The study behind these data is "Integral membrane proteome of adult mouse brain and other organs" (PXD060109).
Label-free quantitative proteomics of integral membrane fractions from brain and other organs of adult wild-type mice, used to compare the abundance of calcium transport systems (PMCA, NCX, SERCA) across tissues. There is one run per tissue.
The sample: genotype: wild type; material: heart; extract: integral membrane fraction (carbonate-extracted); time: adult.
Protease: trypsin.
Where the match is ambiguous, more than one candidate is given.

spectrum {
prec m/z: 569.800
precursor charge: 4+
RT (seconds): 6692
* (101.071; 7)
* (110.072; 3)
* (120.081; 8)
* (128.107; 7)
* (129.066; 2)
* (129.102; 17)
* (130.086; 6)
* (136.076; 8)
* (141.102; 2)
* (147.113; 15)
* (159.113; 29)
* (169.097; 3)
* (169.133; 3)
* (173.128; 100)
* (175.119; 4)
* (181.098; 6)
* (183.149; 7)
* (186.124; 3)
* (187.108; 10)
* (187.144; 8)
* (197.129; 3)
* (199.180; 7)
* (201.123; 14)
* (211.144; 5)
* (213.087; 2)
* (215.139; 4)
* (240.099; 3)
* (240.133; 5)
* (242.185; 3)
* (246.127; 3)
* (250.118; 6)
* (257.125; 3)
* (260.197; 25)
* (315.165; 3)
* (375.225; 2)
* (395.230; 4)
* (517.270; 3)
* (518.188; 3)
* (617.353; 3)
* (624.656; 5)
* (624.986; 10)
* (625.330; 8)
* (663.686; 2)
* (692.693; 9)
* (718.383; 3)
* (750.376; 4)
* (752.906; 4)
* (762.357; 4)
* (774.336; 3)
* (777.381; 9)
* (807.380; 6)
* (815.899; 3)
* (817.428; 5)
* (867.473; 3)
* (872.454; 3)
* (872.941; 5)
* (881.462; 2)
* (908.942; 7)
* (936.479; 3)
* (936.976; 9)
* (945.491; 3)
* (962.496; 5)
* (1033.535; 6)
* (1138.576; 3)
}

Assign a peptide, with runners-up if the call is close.
1. SISVQQEKETIAK[+57.0215]C[+57.0215]IEDLK | strong, 90%

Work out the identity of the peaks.
147.113 [y1]; 260.197 [y2]; 375.225 [y3]; 617.353 [y5]; 777.381 [y6]; 962.496 [y7]; 1033.535 [y8]; 517.270 [y8++]; 752.906 [y12++]; 817.428 [y13++]; 881.462 [y14++]; 945.491 [y15++]; 663.686 [y16+++]; 692.693 [y17+++]; 201.123 [b2]; 129.102 [y1-H2O]; 130.086 [y1-NH3]; 242.185 [y2-H2O]; 872.454 [y14-H2O++]; 872.941 [y14-NH3++]; 936.479 [y15-H2O++]; 936.976 [y15-NH3++]; 625.330 [b6-H2O]; 173.128 [a2]; 159.113 [int SV-CO]; 169.097 [int SV-H2O]; 187.108 [int SV]; 187.144 [int TI-CO]; 197.129 [int TI-H2O]; 215.139 [int TI]; 257.125 [int QQ]; 315.165 [int SVQ]; 518.188 [int C[+57.0215]IED]; 101.071 [imm Q]